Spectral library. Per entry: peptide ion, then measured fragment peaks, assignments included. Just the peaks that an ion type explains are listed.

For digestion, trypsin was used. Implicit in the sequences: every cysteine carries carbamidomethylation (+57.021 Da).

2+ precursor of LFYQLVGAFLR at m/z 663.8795
233.169 -> 100 <a2> / 243.143 -> 25 <b2-H2O> / 271.183 -> 22 <y2-NH3> / 288.206 -> 23 <y2> / 418.250 -> 16 <y3-NH3> / 506.315 -> 16 <y4> / 563.319 -> 40 <y5> / 775.502 -> 33 <y7> / 903.521 -> 45 <y8> / 1066.584 -> 85 <y9>
Estimated confidence: very high